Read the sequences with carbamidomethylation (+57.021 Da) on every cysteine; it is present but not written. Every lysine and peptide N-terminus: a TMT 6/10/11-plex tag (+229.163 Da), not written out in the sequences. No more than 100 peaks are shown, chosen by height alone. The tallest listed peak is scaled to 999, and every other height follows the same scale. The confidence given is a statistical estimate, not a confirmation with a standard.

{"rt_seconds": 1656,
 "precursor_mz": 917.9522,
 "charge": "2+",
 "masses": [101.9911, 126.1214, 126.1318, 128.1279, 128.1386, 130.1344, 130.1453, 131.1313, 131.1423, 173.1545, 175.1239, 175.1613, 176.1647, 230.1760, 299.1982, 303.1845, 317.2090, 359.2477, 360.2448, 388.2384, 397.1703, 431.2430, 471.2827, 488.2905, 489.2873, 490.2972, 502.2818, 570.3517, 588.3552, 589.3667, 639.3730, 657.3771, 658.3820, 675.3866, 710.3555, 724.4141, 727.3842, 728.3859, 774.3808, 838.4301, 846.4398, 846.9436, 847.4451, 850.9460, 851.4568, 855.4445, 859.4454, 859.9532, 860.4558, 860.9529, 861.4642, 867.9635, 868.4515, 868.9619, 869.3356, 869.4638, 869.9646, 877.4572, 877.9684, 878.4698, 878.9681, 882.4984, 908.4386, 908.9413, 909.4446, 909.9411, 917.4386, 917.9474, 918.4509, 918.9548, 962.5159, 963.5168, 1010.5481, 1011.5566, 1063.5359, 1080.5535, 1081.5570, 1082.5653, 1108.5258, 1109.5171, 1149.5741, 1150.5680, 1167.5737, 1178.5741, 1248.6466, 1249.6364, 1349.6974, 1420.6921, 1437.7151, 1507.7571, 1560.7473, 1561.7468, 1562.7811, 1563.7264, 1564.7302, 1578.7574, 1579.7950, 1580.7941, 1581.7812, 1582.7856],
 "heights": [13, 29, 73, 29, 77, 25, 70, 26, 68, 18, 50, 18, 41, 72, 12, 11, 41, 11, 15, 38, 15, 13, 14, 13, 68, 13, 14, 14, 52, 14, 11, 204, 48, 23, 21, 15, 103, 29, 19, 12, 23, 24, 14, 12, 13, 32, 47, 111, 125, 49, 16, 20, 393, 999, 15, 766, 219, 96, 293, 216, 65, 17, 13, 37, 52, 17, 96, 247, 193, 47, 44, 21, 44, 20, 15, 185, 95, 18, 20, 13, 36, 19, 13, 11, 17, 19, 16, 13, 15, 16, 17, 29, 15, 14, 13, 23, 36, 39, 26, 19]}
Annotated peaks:
* 727.3842 = y6
* 855.4445 = y7
* 1080.5535 = y9
* 388.2384 = b2
* 489.2873 = b3
* 588.3552 = b4
* 1108.5258 = b8
* 710.3555 = y6-NH3
* 1063.5359 = y9-NH3
* 1149.5741 = y10-H3PO4
* 1248.6466 = y11-H3PO4
* 1349.6974 = y12-H3PO4
* 657.3771 = b5-H3PO4
* 1010.5481 = b8-H3PO4
* 360.2448 = a2
* 868.9619 = precursor-H3PO4++
* 908.9413 = precursor-H2O++
* 909.4446 = precursor-NH3++
* 126.1214 = reporter
* 126.1318 = reporter
* 128.1279 = reporter
* 128.1386 = reporter
* 130.1344 = reporter
* 130.1453 = reporter
* 131.1313 = reporter
* 131.1423 = reporter
* 658.3820 = b5-H3PO4 isotope
* 728.3859 = y6 isotope
* 869.4638 = precursor-H3PO4++ isotope
* 869.9646 = precursor-H3PO4++ 2nd isotope
* 909.9411 = precursor-NH3++ isotope
* 1011.5566 = b8-H3PO4 isotope
* 1081.5570 = y9 isotope
* 1082.5653 = y9 2nd isotope
* 1150.5680 = y10-H3PO4 isotope
Best match: SATVS[Phospho]PQQPQAQQR [0.99]
PTMs: phosphorylation on S5 | Molecular formula: C70[13C]4H125N23[15N]O28P | Monoisotopic mass: 1833.8937 Da | Share of listed intensity explained: 54% | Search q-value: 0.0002 | Protein's organism: Mus musculus

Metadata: The biological source of the sample is Mus musculus. Sample conditions: material: liver; extract: phosphopeptides (IMAC enrichment). Cleavage enzyme: trypsin. Mass spectrometer: Q Exactive Plus. Fragmentation method: HCD.